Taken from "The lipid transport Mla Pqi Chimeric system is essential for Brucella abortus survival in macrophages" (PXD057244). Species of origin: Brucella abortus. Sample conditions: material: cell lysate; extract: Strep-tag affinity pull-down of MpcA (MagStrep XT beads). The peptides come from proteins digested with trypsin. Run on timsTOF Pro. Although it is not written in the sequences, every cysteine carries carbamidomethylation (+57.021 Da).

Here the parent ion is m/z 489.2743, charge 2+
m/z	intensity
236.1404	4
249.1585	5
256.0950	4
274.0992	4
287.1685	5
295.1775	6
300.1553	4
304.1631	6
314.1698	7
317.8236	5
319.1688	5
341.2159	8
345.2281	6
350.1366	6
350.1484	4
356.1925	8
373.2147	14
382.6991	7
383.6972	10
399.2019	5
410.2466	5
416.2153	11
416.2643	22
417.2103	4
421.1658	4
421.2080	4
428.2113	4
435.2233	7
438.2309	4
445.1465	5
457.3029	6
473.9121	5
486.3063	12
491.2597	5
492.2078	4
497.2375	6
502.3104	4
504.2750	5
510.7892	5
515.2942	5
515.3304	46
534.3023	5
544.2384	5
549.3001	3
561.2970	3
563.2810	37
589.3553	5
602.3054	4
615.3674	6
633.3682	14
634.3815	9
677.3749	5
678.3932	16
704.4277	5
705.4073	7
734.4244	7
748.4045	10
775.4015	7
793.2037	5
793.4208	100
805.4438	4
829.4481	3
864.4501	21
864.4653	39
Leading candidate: IADYVAGIR
Estimated probability: 0.99
Formula: C44H72N12O13 | Precursor error: -0.1 ppm | Share of listed intensity explained: 38% | Protein's organism: Brucella abortus | Measured neutral mass: 976.534 Da
Ions assigned:
236.1404	4	n/a
249.1585	5	n/a
256.0950	4	n/a
274.0992	4	n/a
287.1685	5	n/a
295.1775	6	n/a
300.1553	4	b3
304.1631	6	n/a
314.1698	7	n/a
317.8236	5	n/a
319.1688	5	n/a
341.2159	8	int(VAGI)
345.2281	6	y3
350.1366	6	int(ADY)
350.1484	4	n/a
356.1925	8	n/a
373.2147	14	n/a
382.6991	7	n/a
383.6972	10	n/a
399.2019	5	n/a
410.2466	5	n/a
416.2153	11	n/a
416.2643	22	y4
417.2103	4	n/a
421.1658	4	n/a
421.2080	4	n/a
428.2113	4	n/a
435.2233	7	n/a
438.2309	4	n/a
445.1465	5	n/a
457.3029	6	n/a
473.9121	5	n/a
486.3063	12	n/a
491.2597	5	n/a
492.2078	4	n/a
497.2375	6	n/a
502.3104	4	n/a
504.2750	5	n/a
510.7892	5	n/a
515.2942	5	n/a
515.3304	46	y5
534.3023	5	n/a
544.2384	5	n/a
549.3001	3	n/a
561.2970	3	n/a
563.2810	37	n/a
589.3553	5	n/a
602.3054	4	n/a
615.3674	6	n/a
633.3682	14	n/a
634.3815	9	n/a
677.3749	5	n/a
678.3932	16	y6
704.4277	5	n/a
705.4073	7	n/a
734.4244	7	n/a
748.4045	10	n/a
775.4015	7	n/a
793.2037	5	n/a
793.4208	100	y7
805.4438	4	n/a
829.4481	3	n/a
864.4501	21	y8
864.4653	39	n/a